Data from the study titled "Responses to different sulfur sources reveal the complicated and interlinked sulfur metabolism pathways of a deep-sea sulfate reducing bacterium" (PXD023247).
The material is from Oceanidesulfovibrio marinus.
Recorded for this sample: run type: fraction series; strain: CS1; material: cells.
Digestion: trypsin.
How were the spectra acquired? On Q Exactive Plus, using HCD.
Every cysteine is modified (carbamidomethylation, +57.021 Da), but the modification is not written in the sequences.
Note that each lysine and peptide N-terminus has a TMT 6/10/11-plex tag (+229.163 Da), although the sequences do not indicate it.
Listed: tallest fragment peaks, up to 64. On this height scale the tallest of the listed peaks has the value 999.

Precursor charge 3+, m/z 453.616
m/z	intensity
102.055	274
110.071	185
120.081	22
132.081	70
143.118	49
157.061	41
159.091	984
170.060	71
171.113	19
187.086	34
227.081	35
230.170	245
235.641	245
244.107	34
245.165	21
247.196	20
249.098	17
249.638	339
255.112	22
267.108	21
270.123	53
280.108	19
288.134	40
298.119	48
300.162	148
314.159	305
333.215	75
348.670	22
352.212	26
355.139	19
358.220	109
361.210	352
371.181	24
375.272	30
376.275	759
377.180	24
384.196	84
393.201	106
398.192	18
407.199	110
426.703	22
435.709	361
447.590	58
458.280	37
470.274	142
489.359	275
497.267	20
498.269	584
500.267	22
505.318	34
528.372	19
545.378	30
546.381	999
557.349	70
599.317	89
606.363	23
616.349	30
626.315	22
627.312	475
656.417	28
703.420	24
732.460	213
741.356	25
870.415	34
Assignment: EVVVPTEK
Conf.: probable
Alternatives: none
Protein: Transcription termination/antitermination protein NusG (nusG, A0A6P1ZHB7); Location: 60-67; Organism: Oceanidesulfovibrio marinus; Precursor neutral mass: 1357.826 Da
Matched peaks: 376.275 = y1, 505.318 = y2, 606.363 = y3, 703.420 = y4, 352.212 = y4^2, 458.280 = b2, 557.349 = b3, 656.417 = b4, 102.055 = imm(E), 230.170 = intact tag
Probable co-eluting peptide: MHEWGLK, 3+, precursor 453.59. Ions: 489.359 = y2, 498.269 = b2, 546.381 = y3, 627.312 = b3, 732.460 = y4, 870.415 = b5